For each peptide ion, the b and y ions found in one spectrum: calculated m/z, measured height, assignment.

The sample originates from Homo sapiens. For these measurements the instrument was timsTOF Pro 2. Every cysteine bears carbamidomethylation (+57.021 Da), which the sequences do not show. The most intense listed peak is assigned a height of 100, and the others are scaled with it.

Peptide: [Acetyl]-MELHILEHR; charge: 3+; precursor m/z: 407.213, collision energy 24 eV
312.178/69% (y2)
402.727/100% (y6 2+)
441.220/56% (y3)
523.791/61% (y8 2+)
554.305/54% (y4)
666.328/46% (b5)
667.389/95% (y5)
804.448/23% (y6)

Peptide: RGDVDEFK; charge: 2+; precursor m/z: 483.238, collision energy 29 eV
294.181/20% (y2)
329.157/30% (b3)
423.224/23% (y3)
428.225/17% (b4)
538.251/10% (y4)
543.252/66% (b5)
637.319/5% (y5)
672.295/100% (b6)
752.346/9% (y6)
809.368/9% (y7)
819.363/12% (b7)

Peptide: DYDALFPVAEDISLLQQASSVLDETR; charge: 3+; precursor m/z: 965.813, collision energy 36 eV
394.124/40% (b3)
465.162/79% (b4)
520.236/21% (y4)
578.246/32% (b5)
617.307/67% (y11 2+)
633.320/48% (y5)
673.849/100% (y12 2+)
725.314/38% (b6)
732.389/60% (y6)
819.421/62% (y7)
906.453/43% (y8)
977.490/57% (y9)
988.003/68% (y18 2+)
992.472/59% (b9)
1086.063/41% (y20 2+)
1105.548/40% (y10)
1159.597/65% (y21 2+)
1236.542/19% (b11)
1346.691/35% (y12)

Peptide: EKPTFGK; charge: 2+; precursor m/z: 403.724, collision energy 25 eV
351.203/79% (y3)
452.250/100% (y4)
549.303/85% (y5)
603.314/88% (b5)
660.335/85% (b6)
677.398/98% (y6)

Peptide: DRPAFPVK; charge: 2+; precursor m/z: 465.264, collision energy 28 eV
272.135/37% (b2)
343.234/10% (y3)
440.225/9% (b4)
587.294/100% (b5)
658.392/44% (y6)
783.415/38% (b7)

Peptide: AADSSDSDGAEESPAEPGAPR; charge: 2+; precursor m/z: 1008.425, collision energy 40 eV
272.172/40% (y2)
400.230/51% (y4)
432.173/46% (b5)
497.283/100% (y5)
547.199/26% (b6)
626.326/9% (y6)
634.231/25% (b7)
749.258/10% (b8)
794.416/47% (y8)
806.280/21% (b9)
877.317/30% (b10)
881.448/30% (y9)
1010.490/20% (y10)
1135.402/21% (b12)
1139.533/35% (y11)
1222.434/70% (b13)
1267.591/21% (y13)